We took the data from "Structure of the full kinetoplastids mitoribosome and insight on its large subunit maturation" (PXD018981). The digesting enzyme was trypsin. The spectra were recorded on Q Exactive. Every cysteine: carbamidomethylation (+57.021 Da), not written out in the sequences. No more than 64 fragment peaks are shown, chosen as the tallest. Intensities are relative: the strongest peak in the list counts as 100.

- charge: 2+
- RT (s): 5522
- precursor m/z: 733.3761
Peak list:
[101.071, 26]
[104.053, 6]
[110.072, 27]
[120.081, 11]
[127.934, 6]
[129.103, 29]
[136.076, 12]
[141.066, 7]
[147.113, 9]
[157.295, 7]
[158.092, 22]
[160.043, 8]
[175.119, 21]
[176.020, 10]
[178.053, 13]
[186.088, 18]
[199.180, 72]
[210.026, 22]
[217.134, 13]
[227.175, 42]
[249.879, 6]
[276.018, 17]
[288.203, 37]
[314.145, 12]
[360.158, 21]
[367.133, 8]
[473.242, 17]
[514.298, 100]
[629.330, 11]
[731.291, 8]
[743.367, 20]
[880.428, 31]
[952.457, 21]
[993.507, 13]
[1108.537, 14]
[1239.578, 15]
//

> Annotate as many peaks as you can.
175.119 y1 | 288.203 y2 | 514.298 y4 | 629.330 y5 | 743.367 y6 | 880.428 y7 | 993.507 y8 | 1108.537 y9 | 1239.578 y10 | 227.175 b2 | 473.242 b4 | 952.457 b8 | 158.092 y1-NH3 | 199.180 a2 | 360.158 internal IMD | 367.133 internal HND | 104.053 imm M | 110.072 imm H

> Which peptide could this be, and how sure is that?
{"LIMDLHNDPELR": "99%"}